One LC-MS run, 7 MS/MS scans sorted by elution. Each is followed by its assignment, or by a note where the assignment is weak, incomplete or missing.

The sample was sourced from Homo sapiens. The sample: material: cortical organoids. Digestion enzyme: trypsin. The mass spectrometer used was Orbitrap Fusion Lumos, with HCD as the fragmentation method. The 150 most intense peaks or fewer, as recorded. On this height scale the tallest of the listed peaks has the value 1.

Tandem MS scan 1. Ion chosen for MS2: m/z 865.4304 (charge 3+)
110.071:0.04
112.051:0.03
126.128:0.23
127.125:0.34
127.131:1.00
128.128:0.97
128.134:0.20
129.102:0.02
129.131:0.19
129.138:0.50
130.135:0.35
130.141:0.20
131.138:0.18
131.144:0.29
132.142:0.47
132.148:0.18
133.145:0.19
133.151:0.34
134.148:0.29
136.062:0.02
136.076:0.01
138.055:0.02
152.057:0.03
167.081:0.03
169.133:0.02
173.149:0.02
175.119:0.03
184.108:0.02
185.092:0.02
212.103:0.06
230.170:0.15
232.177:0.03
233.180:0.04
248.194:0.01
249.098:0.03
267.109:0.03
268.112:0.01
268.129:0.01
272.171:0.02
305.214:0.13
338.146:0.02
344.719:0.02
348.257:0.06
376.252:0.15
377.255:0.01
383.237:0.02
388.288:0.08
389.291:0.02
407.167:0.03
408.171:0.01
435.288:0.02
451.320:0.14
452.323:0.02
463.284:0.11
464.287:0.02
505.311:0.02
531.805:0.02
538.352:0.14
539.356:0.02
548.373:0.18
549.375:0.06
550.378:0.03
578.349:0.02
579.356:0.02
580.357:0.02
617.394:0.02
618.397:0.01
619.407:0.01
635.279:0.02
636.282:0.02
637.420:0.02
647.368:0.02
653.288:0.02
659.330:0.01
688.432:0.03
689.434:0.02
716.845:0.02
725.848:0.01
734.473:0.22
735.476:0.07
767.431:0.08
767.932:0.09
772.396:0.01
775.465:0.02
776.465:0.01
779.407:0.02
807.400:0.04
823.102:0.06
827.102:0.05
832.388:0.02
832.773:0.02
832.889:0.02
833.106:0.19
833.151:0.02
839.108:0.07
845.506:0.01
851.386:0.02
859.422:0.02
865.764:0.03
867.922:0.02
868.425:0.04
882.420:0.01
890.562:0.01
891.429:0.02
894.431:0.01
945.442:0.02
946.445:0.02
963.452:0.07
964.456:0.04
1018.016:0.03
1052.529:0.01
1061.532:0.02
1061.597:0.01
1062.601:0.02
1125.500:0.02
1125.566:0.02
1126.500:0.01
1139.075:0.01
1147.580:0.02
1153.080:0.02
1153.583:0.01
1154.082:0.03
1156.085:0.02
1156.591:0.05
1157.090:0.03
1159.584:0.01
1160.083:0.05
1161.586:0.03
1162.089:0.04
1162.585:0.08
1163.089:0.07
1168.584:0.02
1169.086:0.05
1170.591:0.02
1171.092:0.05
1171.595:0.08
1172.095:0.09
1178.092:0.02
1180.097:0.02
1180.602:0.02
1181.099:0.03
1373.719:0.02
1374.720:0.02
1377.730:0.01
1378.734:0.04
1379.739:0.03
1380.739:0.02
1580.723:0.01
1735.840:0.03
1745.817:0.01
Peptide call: [TMTpro]-ASPSC[Carbamidomethyl]SS[Phospho]PTRDSSGVPVSK[TMTpro] [75%]; alternatively [TMTpro]-ASPSC[Carbamidomethyl]S[Phospho]SPTRDSSGVPVSK[TMTpro] [25%]
Positional isomers that this scan does not fully resolve.
From protein: NOP protein chaperone 1 (NOPCHAP1, Q8N5I9)
Interpreted peaks under the best match: 451.320 y1; 538.352 y2; 637.420 y3; 734.473 y4; 890.562 y6; 767.431 y12(2+); 376.252 b1; 463.284 b2; 647.368 b4; 807.400 b5; 894.431 b6; 619.407 y3-H2O; 963.452 b7-H3PO4; 659.330 b10-H3PO4(2+); 716.845 b11-H3PO4(2+); 832.388 b14-H3PO4(2+); 348.257 a1; 435.288 a2; 779.407 a5; 832.773 parent-H3PO4(3+); 859.422 parent-H2O(3+); 305.214 intact tag; 126.128 reporter; 127.125 reporter; 127.131 reporter; 128.128 reporter; 128.134 reporter; 129.131 reporter; 129.138 reporter; 130.135 reporter; 130.141 reporter; 131.138 reporter; 131.144 reporter; 132.142 reporter; 132.148 reporter; 133.145 reporter; 133.151 reporter; 134.148 reporter; 377.255 b1 isotope; 452.323 y1 isotope; 464.287 b2 isotope; 539.356 y2 isotope; 735.476 y4 isotope; 767.932 y12(2+) isotope; 832.889 b14-H3PO4(2+) isotope; 964.456 b7-H3PO4 isotope

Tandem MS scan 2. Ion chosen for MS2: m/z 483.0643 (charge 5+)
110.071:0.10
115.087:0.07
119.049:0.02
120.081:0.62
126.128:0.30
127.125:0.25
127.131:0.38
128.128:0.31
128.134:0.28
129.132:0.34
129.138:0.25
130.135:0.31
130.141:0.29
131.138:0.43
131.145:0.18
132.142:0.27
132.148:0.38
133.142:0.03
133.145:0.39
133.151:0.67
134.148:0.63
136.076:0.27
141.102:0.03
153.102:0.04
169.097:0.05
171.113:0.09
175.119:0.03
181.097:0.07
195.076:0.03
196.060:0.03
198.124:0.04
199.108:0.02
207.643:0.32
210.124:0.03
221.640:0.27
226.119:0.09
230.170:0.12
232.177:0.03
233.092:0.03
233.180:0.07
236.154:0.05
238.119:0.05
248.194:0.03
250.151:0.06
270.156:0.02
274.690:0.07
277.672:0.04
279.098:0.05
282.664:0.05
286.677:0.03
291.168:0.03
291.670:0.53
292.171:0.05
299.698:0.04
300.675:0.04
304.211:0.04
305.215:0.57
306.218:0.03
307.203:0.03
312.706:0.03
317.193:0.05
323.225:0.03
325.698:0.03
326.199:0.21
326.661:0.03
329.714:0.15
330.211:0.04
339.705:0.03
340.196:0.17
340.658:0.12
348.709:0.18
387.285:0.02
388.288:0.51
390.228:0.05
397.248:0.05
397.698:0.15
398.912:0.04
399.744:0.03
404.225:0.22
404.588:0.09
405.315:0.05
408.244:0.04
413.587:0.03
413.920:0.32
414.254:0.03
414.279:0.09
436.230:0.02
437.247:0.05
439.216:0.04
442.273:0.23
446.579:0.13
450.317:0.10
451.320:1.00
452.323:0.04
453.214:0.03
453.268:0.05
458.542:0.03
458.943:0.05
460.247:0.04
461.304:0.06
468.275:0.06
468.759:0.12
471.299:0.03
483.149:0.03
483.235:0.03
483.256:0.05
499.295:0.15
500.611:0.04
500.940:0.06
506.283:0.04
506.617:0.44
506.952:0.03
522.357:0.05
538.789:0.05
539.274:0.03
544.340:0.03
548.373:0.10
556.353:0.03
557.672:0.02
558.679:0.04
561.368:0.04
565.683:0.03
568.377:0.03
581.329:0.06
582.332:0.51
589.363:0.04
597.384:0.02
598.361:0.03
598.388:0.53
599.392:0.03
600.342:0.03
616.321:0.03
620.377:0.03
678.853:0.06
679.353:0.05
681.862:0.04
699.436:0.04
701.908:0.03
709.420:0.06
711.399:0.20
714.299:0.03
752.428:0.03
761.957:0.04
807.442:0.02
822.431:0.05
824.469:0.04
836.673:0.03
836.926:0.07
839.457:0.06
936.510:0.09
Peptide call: [TMTpro]-HGT[Phospho]PQK[TMTpro]YDPTFK[TMTpro] [99%]
Modifications: a TMTpro tag on the N-terminus, phosphorylation on T3, a TMTpro tag on K6 and a TMTpro tag on K12
Precursor error: -0.7 ppm
Bonds covered: 9 of 11
From protein: Choline transporter-like protein 2 (SLC44A2, Q8IWA5)
Order taken from the database: P4-Q5, Y7-D8
Interpreted peaks: 451.320 y1; 598.388 y2; 299.698 y2(2+); 699.436 y3; 442.273 b1; 221.640 b1(2+); 499.295 b2; 250.151 b2(2+); 340.658 b3(2+); 453.214 b5(2+); 446.579 b6(3+); 539.274 b8(3+); 582.332 b3-H3PO4; 291.670 b3-H3PO4(2+); 340.196 b4-H3PO4(2+); 807.442 b5-H3PO4; 404.225 b5-H3PO4(2+); 620.377 b6-H3PO4(2+); 701.908 b7-H3PO4(2+); 414.279 a1; 471.299 a2; 171.113 int. PT-CO; 181.097 int. PT-H2O; 198.124 int. PQ-CO; 199.108 int. PT; 226.119 int. PQ; 279.098 int. YD; 561.368 int. QK[TMTpro]; 711.399 int. K[TMTpro]YD; 839.457 int. QK[TMTpro]YD; 936.510 int. PQK[TMTpro]YD; 110.071 immonium H; 120.081 immonium F; 136.076 immonium Y; 305.215 intact tag; 126.128 reporter; 127.125 reporter; 127.131 reporter; 128.128 reporter; 128.134 reporter; 129.132 reporter; 129.138 reporter; 130.135 reporter; 130.141 reporter; 131.138 reporter; 131.145 reporter; 132.142 reporter; 132.148 reporter; 133.142 reporter; 133.145 reporter; 133.151 reporter; 134.148 reporter; 292.171 b3-H3PO4(2+) isotope; 306.218 intact tag isotope; 452.323 y1 isotope; 599.392 y2 isotope

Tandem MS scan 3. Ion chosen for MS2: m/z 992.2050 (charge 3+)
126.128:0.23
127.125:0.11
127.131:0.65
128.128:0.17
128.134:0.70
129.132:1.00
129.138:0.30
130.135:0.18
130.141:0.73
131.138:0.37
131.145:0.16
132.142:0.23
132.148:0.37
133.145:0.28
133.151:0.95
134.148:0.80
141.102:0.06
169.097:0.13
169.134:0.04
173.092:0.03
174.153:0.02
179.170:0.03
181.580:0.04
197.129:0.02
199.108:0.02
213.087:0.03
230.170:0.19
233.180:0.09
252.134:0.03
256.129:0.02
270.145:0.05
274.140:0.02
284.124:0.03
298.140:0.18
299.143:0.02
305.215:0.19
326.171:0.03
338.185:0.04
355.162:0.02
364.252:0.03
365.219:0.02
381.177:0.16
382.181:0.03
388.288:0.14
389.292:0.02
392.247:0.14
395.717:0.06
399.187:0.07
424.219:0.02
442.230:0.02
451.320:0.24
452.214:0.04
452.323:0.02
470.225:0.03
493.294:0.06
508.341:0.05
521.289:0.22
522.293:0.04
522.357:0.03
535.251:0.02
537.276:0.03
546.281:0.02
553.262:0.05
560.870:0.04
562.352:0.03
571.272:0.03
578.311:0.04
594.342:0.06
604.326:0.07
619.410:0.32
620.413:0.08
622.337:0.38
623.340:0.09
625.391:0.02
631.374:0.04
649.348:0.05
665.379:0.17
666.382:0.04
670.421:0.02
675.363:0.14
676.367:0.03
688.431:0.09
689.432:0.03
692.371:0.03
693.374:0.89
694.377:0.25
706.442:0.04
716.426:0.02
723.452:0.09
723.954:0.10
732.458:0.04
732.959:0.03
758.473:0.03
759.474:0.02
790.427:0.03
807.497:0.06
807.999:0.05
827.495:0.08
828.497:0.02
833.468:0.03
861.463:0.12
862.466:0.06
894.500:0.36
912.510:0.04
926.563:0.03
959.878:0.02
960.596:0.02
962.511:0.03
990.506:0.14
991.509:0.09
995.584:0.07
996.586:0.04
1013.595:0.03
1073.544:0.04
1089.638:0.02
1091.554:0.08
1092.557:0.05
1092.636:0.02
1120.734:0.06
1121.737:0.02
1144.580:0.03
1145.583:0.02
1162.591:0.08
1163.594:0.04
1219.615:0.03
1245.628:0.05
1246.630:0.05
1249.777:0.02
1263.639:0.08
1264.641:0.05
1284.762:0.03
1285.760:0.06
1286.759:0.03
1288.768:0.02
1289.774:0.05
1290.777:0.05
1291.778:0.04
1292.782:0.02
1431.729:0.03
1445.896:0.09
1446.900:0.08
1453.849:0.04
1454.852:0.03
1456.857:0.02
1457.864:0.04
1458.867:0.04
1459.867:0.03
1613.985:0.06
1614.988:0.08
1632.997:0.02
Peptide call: [TMTpro]-SETAPAETATPAPVEK[TMTpro]S[Phospho]PAK[TMTpro] [99%]
Modifications: a TMTpro tag on the N-terminus, a TMTpro tag on K16, phosphorylation on S17 and a TMTpro tag on K20
Precursor error: +1.7 ppm
Bonds covered: 14 of 19
From protein: Histone H1.5 (H1-5, P16401)
Order taken from the database: P11-A12, P13-S17
Interpreted peaks: 451.320 y1; 522.357 y2; 619.410 y3; 392.247 b1; 521.289 b2; 622.337 b3; 693.374 b4; 790.427 b5; 861.463 b6; 990.506 b7; 1091.554 b8; 1162.591 b9; 1263.639 b10; 1431.729 b12; 688.431 y4-H3PO4; 1120.734 y5-H3PO4; 560.870 y5-H3PO4(2+); 1249.777 y6-H3PO4; 625.391 y6-H3PO4(2+); 665.379 y6-H2O(2+); 1445.896 y8-H3PO4; 723.452 y8-H3PO4(2+); 1613.985 y10-H3PO4; 807.497 y10-H3PO4(2+); 1092.636 y16-H3PO4(2+); 604.326 b3-H2O; 675.363 b4-H2O; 1073.544 b8-H2O; 1144.580 b9-H2O; 1245.628 b10-H2O; 364.252 a1; 493.294 a2; 594.342 a3; 833.468 a6; 962.511 a7; 141.102 int. AP-CO; 169.097 int. AP; 169.134 int. PV-CO; 173.092 int. TA; 197.129 int. PV; 199.108 int. TP; 252.134 int. TAP-H2O; 256.129 int. TAT-H2O; 270.145 int. TAP; 274.140 int. TAT; 298.140 int. PAE; 326.171 int. PVE; 365.219 int. PAPV; 399.187 int. ETAP; 470.225 int. PAETA; 562.352 int. EK[TMTpro]; 571.272 int. PAETAT; 758.473 int. PVEK[TMTpro]; 926.563 int. PAPVEK[TMTpro]; 305.215 intact tag; 126.128 reporter; 127.125 reporter; 127.131 reporter; 128.128 reporter; 128.134 reporter; 129.132 reporter; 129.138 reporter; 130.135 reporter; 130.141 reporter; 131.138 reporter; 131.145 reporter; 132.142 reporter; 132.148 reporter; 133.145 reporter; 133.151 reporter; 134.148 reporter; 299.143 int. PAE isotope; 452.323 y1 isotope; 522.293 b2 isotope; 620.413 y3 isotope; 623.340 b3 isotope; 676.367 b4-H2O isotope; 689.432 y4-H3PO4 isotope; 694.377 b4 isotope; 723.954 y8-H3PO4(2+) isotope; 759.474 int. PVEK[TMTpro] isotope; 807.999 y10-H3PO4(2+) isotope; 862.466 b6 isotope; 991.509 b7 isotope; 1092.557 b8 isotope; 1121.737 y5-H3PO4 isotope; 1145.583 b9-H2O isotope; 1163.594 b9 isotope; 1246.630 b10-H2O isotope; 1264.641 b10 isotope; 1446.900 y8-H3PO4 isotope; 1614.988 y10-H3PO4 isotope

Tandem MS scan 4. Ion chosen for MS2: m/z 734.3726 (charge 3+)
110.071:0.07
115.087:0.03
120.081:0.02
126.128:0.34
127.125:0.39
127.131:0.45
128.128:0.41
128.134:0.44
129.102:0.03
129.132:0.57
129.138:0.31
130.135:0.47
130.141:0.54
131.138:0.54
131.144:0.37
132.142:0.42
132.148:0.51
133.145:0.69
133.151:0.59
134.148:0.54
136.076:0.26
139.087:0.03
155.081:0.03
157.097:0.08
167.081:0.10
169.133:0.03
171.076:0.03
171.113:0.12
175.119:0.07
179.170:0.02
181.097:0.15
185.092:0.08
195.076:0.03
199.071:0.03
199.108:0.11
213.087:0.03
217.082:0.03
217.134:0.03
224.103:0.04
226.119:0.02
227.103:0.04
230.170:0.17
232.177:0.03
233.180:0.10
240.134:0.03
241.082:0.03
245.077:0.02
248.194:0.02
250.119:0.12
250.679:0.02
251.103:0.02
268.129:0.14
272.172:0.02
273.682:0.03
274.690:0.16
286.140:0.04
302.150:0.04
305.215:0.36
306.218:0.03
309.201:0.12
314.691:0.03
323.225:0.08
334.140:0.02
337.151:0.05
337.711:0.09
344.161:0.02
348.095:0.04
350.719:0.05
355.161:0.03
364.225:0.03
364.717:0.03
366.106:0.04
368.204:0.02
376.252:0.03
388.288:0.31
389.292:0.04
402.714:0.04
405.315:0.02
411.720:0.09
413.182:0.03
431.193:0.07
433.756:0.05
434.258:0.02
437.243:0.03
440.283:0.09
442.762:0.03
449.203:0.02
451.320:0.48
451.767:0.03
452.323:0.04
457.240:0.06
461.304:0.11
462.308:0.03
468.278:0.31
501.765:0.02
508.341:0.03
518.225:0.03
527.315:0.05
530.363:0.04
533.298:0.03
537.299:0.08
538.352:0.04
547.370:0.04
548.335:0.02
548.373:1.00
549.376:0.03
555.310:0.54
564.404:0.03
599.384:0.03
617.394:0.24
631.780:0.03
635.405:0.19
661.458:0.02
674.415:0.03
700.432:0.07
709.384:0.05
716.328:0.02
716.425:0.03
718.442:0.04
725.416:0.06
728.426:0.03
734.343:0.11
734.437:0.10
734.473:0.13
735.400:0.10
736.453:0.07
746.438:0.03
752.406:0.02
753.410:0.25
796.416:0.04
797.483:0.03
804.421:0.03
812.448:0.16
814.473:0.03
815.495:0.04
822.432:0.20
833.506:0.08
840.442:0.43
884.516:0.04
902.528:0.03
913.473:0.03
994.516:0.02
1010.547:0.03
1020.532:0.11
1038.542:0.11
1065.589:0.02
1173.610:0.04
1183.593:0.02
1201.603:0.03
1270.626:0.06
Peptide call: [TMTpro]-YSPTSPTYS[Phospho]PTSPK[TMTpro] [95%]
Modifications: a TMTpro tag on the N-terminus, phosphorylation on S9 and a TMTpro tag on K14
Precursor error: +0.4 ppm
Bonds covered: 11 of 13
From protein: DNA-directed RNA polymerase II subunit RPB1 (POLR2A, P24928)
Order taken from the database: P3-T4, P6-T7
Interpreted peaks: 451.320 y1; 548.373 y2; 274.690 y2(2+); 635.405 y3; 736.453 y4; 833.506 y5; 468.278 b1; 555.310 b2; 753.410 b4; 840.442 b5; 1038.542 b7; 1201.603 b8; 530.363 y2-H2O; 617.394 y3-H2O; 309.201 y3-H2O(2+); 718.442 y4-H2O; 815.495 y5-H2O; 902.528 y6-H3PO4; 451.767 y6-H3PO4(2+); 1065.589 y7-H3PO4; 533.298 y7-H3PO4(2+); 537.299 b2-H2O; 822.432 b5-H2O; 1020.532 b7-H2O; 1183.593 b8-H2O; 1270.626 b9-H3PO4; 440.283 a1; 527.315 a2; 725.416 a4; 812.448 a5; 1010.547 a7; 1173.610 a8; 157.097 int. SP-CO; 167.081 int. SP-H2O; 171.113 int. PT-CO; 181.097 int. PT-H2O; 185.092 int. SP; 199.108 int. PT; 268.129 int. SPT-H2O; 286.140 int. SPT; 348.095 int. S[Phospho]PT-H2O; 366.106 int. S[Phospho]PT; 449.203 int. SPTY; 136.076 immonium Y; 305.215 intact tag; 126.128 reporter; 127.125 reporter; 127.131 reporter; 128.128 reporter; 128.134 reporter; 129.132 reporter; 129.138 reporter; 130.135 reporter; 130.141 reporter; 131.138 reporter; 131.144 reporter; 132.142 reporter; 132.148 reporter; 133.145 reporter; 133.151 reporter; 134.148 reporter; 306.218 intact tag isotope; 452.323 y1 isotope; 549.376 y2 isotope

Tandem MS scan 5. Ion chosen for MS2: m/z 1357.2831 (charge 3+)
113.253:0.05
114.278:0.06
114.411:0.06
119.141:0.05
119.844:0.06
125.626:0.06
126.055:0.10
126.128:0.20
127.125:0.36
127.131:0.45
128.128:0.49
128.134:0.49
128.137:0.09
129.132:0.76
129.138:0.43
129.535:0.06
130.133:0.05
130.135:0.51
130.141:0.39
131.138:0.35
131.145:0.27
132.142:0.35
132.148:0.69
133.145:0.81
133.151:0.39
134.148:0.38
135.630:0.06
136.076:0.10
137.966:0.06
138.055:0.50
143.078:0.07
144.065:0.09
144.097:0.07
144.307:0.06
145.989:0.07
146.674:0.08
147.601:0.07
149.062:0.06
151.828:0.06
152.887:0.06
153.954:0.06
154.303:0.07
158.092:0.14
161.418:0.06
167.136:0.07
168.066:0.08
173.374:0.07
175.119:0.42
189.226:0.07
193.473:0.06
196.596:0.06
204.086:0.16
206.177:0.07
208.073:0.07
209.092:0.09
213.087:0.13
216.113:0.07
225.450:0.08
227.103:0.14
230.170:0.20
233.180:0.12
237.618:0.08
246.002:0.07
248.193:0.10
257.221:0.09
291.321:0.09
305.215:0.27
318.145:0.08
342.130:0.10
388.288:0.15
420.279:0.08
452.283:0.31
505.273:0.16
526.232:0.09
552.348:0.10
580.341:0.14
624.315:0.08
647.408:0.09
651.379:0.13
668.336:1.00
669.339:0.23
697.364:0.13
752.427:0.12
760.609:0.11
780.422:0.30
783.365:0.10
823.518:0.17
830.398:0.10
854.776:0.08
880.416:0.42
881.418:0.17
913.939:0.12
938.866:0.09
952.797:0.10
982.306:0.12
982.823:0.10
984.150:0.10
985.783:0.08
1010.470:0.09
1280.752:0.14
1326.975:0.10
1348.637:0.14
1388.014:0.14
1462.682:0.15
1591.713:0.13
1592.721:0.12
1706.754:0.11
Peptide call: [TMTpro]-FQAEPY[Phospho]GLEDDTRSLAADDEGGPELEPDYGTATR [45%]; alternatively [TMTpro]-FQAEPYGLEDDTRS[Phospho]LAADDEGGPELEPDYGTATR [30%]; alternatively [TMTpro]-FQAEPYGLEDDT[Phospho]RSLAADDEGGPELEPDYGTATR [15%]
Positional isomers that this scan does not fully resolve.
From protein: Splicing regulator ARVCF (ARVCF, O00192)
Interpreted peaks under the best match: 175.119 y1; 505.273 y5; 668.336 y6; 783.365 y7; 880.416 y8; 1348.637 y12; 1462.682 y14; 1591.713 y15; 1706.754 y16; 452.283 b1; 580.341 b2; 651.379 b3; 780.422 b4; 158.092 y1-NH3; 552.348 a2; 752.427 a4; 342.130 int. EPD; 136.076 immonium Y; 305.215 intact tag; 126.128 reporter; 127.125 reporter; 127.131 reporter; 128.128 reporter; 128.134 reporter; 128.137 reporter; 129.132 reporter; 129.138 reporter; 130.133 reporter; 130.135 reporter; 130.141 reporter; 131.138 reporter; 131.145 reporter; 132.142 reporter; 132.148 reporter; 133.145 reporter; 133.151 reporter; 134.148 reporter; 669.339 y6 isotope; 881.418 y8 isotope; 1592.721 y15 isotope

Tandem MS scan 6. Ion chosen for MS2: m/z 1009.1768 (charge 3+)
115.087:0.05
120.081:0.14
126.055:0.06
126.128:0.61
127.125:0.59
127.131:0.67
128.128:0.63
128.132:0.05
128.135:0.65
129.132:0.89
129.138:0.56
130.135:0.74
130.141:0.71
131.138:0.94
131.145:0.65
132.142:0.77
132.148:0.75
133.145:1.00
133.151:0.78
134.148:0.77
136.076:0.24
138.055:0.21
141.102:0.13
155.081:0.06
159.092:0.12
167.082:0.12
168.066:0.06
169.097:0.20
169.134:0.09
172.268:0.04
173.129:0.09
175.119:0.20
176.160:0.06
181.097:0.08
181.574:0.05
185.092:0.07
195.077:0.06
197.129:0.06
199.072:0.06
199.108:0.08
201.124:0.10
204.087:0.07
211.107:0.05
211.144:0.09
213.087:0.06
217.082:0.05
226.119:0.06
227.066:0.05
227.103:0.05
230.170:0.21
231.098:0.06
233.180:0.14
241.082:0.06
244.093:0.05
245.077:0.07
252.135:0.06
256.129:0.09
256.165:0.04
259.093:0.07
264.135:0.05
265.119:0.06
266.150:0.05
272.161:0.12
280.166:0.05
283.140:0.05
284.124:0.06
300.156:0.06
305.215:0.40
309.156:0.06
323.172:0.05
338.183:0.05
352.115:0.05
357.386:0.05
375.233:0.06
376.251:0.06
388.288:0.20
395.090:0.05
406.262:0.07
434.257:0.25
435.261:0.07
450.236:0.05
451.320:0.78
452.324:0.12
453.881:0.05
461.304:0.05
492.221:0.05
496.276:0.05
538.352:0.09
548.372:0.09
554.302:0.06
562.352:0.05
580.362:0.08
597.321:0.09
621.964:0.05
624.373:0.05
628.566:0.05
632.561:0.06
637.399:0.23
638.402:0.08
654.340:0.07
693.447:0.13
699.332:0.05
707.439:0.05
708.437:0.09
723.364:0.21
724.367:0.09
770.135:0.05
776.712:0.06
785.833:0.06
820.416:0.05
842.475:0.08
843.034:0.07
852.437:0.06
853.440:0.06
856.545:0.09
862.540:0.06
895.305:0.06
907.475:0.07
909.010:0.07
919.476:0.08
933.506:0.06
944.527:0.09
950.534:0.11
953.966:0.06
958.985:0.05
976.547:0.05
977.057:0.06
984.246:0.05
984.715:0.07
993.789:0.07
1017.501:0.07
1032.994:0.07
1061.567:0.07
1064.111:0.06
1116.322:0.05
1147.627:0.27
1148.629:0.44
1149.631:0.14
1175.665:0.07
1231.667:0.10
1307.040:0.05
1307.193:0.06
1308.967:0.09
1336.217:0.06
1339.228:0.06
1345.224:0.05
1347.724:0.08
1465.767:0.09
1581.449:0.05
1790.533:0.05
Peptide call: [TMTpro]-EYGS[Phospho]PLK[TMTpro]AYT[Phospho]PVVVTQWYR [50%]; alternatively [TMTpro]-EYGS[Phospho]PLK[TMTpro]AY[Phospho]TPVVVTQWYR [40%]
Positional isomers that this scan does not fully resolve.
From protein: Cyclin-dependent kinase 11A (CDK11A, Q9UQ88)
Interpreted peaks under the best match: 175.119 y1; 338.183 y2; 852.437 y6; 1147.627 y9; 434.257 b1; 597.321 b2; 654.340 b3; 723.364 b4-H3PO4; 820.416 b5-H3PO4; 933.506 b6-H3PO4; 406.262 a1; 136.076 immonium Y; 159.092 immonium W; 305.215 intact tag; 126.128 reporter; 127.125 reporter; 127.131 reporter; 128.128 reporter; 128.132 reporter; 128.135 reporter; 129.132 reporter; 129.138 reporter; 130.135 reporter; 130.141 reporter; 131.138 reporter; 131.145 reporter; 132.142 reporter; 132.148 reporter; 133.145 reporter; 133.151 reporter; 134.148 reporter; 435.261 b1 isotope; 724.367 b4-H3PO4 isotope; 853.440 y6 isotope

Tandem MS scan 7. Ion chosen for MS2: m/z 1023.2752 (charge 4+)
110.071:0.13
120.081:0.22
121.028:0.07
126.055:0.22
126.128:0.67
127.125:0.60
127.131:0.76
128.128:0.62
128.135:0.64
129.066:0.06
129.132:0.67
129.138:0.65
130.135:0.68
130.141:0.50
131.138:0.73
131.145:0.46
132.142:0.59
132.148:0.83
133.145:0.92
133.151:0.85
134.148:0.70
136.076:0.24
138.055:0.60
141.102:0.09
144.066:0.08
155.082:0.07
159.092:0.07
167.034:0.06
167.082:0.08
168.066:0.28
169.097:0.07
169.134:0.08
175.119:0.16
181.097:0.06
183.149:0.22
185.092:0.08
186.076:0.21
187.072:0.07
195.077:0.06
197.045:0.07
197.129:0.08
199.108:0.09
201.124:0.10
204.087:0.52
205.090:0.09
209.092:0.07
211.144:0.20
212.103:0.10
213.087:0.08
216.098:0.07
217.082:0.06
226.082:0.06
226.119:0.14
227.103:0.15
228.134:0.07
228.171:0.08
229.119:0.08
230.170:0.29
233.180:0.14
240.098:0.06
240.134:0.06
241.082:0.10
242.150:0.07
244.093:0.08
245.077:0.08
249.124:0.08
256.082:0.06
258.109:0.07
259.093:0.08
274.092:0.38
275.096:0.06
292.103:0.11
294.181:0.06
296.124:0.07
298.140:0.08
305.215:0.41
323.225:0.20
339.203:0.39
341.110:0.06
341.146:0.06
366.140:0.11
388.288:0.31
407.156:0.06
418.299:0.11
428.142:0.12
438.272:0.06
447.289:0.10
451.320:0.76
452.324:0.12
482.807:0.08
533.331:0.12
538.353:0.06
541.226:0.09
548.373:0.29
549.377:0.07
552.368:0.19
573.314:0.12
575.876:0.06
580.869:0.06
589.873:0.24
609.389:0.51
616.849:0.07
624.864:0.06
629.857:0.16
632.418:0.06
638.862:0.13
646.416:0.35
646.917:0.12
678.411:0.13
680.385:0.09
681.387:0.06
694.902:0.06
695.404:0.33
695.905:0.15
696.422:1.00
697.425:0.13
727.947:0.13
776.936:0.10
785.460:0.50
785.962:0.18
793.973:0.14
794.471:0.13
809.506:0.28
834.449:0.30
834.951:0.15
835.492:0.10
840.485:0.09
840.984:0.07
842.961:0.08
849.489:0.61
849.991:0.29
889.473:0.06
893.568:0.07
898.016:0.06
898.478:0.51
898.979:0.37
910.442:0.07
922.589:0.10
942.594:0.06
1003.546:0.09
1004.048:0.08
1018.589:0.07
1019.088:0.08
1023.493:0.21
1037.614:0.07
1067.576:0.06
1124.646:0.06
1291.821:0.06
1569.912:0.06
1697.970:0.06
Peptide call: [TMTpro]-S[Phospho]K[TMTpro]SATLLYDQPLQVFTGS[Phospho]SSSSDLISGTK[TMTpro] [10%]; alternatively [TMTpro]-S[Phospho]K[TMTpro]SATLLYDQPLQVFTGSS[Phospho]SSSDLISGTK[TMTpro] [10%]; alternatively [TMTpro]-S[Phospho]K[TMTpro]SATLLYDQPLQVFTGSSS[Phospho]SSDLISGTK[TMTpro] [10%]; alternatively [TMTpro]-S[Phospho]K[TMTpro]SATLLYDQPLQVFT[Phospho]GSSSSSDLISGTK[TMTpro] [10%]; alternatively something unlisted [60%]
Positional isomers that this scan does not fully resolve.
Interpreted peaks under the best match: 451.320 y1; 552.368 y2; 609.389 y3; 696.422 y4; 809.506 y5; 922.589 y6; 1037.614 y7; 1124.646 y8; 638.862 b6(2+); 695.404 b7(2+); 776.936 b8(2+); 834.449 b9(2+); 898.478 b10(2+); 1003.546 b12(2+); 1067.576 b13(2+); 678.411 y4-H2O; 893.568 b3-H3PO4; 447.289 b3-H3PO4(2+); 482.807 b4-H3PO4(2+); 533.331 b5-H3PO4(2+); 573.314 b5-H2O(2+); 589.873 b6-H3PO4(2+); 629.857 b6-H2O(2+); 1291.821 b7-H3PO4; 646.416 b7-H3PO4(2+); 727.947 b8-H3PO4(2+); 1569.912 b9-H3PO4; 785.460 b9-H3PO4(2+); 1697.970 b10-H3PO4; 849.489 b10-H3PO4(2+); 889.473 b10-H2O(2+); 898.016 b11-H3PO4(2+); 1018.589 b13-H3PO4(2+); 183.149 int. PL-CO; 201.124 int. IS; 211.144 int. PL; 216.098 int. DQ-CO; 226.119 int. QP; 228.134 int. QV; 229.119 int. DL; 242.150 int. LQ; 244.093 int. DQ; 249.124 int. FT; 339.203 int. QPL; 341.146 int. DQP; 407.156 int. YDQ; 438.272 int. PLQV; 120.081 immonium F; 136.076 immonium Y; 305.215 intact tag; 126.128 reporter; 127.125 reporter; 127.131 reporter; 128.128 reporter; 128.135 reporter; 129.132 reporter; 129.138 reporter; 130.135 reporter; 130.141 reporter; 131.138 reporter; 131.145 reporter; 132.142 reporter; 132.148 reporter; 133.145 reporter; 133.151 reporter; 134.148 reporter; 452.324 y1 isotope; 646.917 b7-H3PO4(2+) isotope; 695.905 b7(2+) isotope; 697.425 y4 isotope; 785.962 b9-H3PO4(2+) isotope; 834.951 b9(2+) isotope; 849.991 b10-H3PO4(2+) isotope; 898.979 b10(2+) isotope; 1004.048 b12(2+) isotope; 1019.088 b13-H3PO4(2+) isotope